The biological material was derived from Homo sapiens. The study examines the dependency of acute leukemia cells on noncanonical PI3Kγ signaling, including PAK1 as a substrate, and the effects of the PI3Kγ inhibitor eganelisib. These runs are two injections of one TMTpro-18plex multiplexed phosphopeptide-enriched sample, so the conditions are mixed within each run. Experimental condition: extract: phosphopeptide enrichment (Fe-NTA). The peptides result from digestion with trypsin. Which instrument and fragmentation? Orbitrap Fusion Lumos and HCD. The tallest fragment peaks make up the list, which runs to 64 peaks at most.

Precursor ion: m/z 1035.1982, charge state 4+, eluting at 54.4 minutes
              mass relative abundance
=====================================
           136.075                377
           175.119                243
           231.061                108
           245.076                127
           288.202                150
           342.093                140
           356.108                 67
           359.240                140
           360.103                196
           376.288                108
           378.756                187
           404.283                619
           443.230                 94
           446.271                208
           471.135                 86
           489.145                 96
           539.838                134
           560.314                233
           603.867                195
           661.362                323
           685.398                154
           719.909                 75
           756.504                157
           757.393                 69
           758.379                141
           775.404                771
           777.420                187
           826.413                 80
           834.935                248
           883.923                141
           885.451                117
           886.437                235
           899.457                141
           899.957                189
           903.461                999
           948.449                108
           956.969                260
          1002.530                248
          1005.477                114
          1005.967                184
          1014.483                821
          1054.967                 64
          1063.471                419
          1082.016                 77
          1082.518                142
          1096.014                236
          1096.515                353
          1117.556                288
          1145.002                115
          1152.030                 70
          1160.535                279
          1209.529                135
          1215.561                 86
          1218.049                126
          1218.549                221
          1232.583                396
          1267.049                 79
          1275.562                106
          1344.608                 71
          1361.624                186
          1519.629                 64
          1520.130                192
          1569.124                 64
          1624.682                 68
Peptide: [+304.2071]-VPVRPPQQYS[+79.9663]DDEDDYEDDEEDDVQNTNSALR 0.99
Elemental formula: C162[13C]7H255N44[15N]2O73P
Calculated mass: 4136.7569 Da
Error: +1.6 ppm
Share of listed intensity explained: 95%
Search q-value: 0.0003
Species: Homo sapiens
Precursor neutral mass: 4136.764 Da
Residues the ladder does not order: P2-R4, P5-Q7, S10-D11, D19-E20
Annotation: 136.075 -> Y immonium | 175.119 -> y1 | 231.061 -> int(DD) | 245.076 -> int(DE) | 288.202 -> y2 | 342.093 -> int(DDE-H2O) | 359.240 -> y3 | 360.103 -> int(DDE) | 376.288 -> a1 | 378.756 -> b4++ | 404.283 -> b1 | 443.230 -> y8-H2O++ | 446.271 -> y4 | 489.145 -> int(EDDE) | 539.838 -> b7++ | 560.314 -> y5 | 603.867 -> b8++ | 661.362 -> y6 | 685.398 -> b9++ | 719.909 -> b10-H3PO4++ | 756.504 -> b4 | 757.393 -> y7-H2O | 758.379 -> y7-NH3 | 775.404 -> y7 | 777.420 -> b11-H3PO4++ | 826.413 -> b11++ | 834.935 -> b12-H3PO4++ | 883.923 -> b12++ | 885.451 -> y8-H2O | 886.437 -> y8-NH3 | 899.457 -> b13-H3PO4++ | 899.957 -> b13-H3PO4++ isotope | 903.461 -> y8 | 948.449 -> b13++ | 956.969 -> b14-H3PO4++ | 1002.530 -> y9 | 1005.967 -> b14++ | 1014.483 -> b15-H3PO4++ | 1054.967 -> b15-NH3++ | 1063.471 -> b15++ | 1096.014 -> b16-H3PO4++ | 1096.515 -> b16-H3PO4++ isotope | 1117.556 -> y10 | 1145.002 -> b16++ | 1160.535 -> b17-H3PO4++ | 1209.529 -> b17++ | 1215.561 -> y11-NH3 | 1218.049 -> b18-H3PO4++ | 1218.549 -> b18-H3PO4++ isotope | 1232.583 -> y11 | 1267.049 -> b18++ | 1275.562 -> b19-H3PO4++ | 1344.608 -> y12-NH3 | 1361.624 -> y12 | 1519.629 -> b23-H3PO4++ | 1520.130 -> b23-H3PO4++ isotope